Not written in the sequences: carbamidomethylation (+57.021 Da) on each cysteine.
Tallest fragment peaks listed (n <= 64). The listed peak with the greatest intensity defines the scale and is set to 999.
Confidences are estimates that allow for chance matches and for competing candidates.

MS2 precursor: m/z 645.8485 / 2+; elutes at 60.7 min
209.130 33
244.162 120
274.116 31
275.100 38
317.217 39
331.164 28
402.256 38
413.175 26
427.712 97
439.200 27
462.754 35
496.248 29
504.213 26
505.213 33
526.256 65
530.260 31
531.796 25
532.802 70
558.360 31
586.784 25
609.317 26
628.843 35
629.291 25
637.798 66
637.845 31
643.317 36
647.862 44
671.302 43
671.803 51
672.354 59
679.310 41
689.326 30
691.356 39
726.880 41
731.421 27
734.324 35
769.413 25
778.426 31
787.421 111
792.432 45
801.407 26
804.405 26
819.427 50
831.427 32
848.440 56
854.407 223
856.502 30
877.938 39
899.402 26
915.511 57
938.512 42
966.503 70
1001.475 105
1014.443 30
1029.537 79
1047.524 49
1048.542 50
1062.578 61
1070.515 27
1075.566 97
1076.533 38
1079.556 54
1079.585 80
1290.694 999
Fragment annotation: {"244.162": "y2 +PK", "787.421": "y7", "915.511": "y8 +K", "1062.578": "y9 +F", "531.796": "y9^2", "734.324": "b6", "1047.524": "b9 +ISI", "769.413": "y7-H2O", "1029.537": "b9-H2O", "1290.694": "p"}
Top candidate: DIFKDDISIPK (90%)
Modifications: none
Molecular formula: C59H95N13O19
Theoretical neutral mass: 1289.6867 Da
Precursor mass error: -3.3 ppm
Backbone bonds with an ion: 5 of 10
From protein: Uncharacterized protein (Fjoh_0079, A5FNU9)
Location: 125-135
Organism: Flavobacterium johnsoniae

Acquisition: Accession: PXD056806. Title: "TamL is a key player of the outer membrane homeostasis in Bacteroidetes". The sample comes from Flavobacterium johnsoniae. The sample: medium: CYE medium. Enzyme: trypsin. Data were collected on timsTOF Pro.